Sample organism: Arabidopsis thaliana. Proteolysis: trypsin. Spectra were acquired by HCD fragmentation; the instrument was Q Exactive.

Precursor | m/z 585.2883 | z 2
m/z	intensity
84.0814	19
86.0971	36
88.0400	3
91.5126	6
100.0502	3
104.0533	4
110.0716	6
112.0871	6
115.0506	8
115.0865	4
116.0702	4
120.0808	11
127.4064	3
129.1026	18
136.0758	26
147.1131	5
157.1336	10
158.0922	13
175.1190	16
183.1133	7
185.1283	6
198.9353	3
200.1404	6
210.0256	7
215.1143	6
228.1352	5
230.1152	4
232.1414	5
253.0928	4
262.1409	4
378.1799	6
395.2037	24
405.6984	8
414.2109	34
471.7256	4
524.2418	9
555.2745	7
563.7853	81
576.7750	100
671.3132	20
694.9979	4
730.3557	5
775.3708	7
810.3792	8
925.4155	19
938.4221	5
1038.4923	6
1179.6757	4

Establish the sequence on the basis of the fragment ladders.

Converting the precursor at m/z 585.2883 (2+) to neutral mass gives 1168.562 Da.

y-ion ladder, read starting at the C-terminus, from H2O plus a proton (19.018):
y1 175.1190: +156.1012 = R
y2 232.1414: +57.0224 = G
y3 395.2037: +163.0623 = Y
y4 524.2418: +129.0381 = E
y5 671.3132: +147.0714 = F
Step from the last y ion to MH+: 498.26 = an unread stretch

The b series goes from the N-terminus, and its starting value is a proton (1.007):
b? 115.0506: +114.0433 = maybe N, or G + G
b? 228.1352: +113.0846 = L/I
b? 775.3708: +547.2356 = an unread stretch
b? 938.4221: +163.0513 = Y
Delta mass, final b ion to full peptide (MH+ minus water): 213.14 = tentatively G + R, order unknown

From b 228.1352, y 671.3132 and the neutral mass: 271.13 = tentatively D + R, order unknown

Result: {114.0433}L{271.13}FEYGR, incomplete where a mass is shown. L is written for L/I.

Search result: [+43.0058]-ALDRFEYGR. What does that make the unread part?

[+43.0058]-A accounts for the 114.0433 gap (calc. 114.043).
DR accounts for the 271.13 gap (calc. 271.128).
Its calculated mass is 1168.563 Da, and the precursor gives 1168.562.

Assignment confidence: 0.85
Peak identities: imm L/I 86.10, imm D 88.04, imm R-NH3 112.09, b1 115.05, imm F 120.08, imm Y 136.08, y1-NH3 158.09, y1 175.12, a2 200.14, y2-NH3 215.11, b2 228.14, y2 232.14, y3-NH3 378.18, y3 395.20, y6-NH3++ 405.70, y6++ 414.21, y7++ 471.73, y4 524.24, parent-NH3++ 576.78, y5 671.31, b6 775.37, y6-NH3 810.38, y7-NH3 925.42, b7 938.42, y8-NH3 1038.49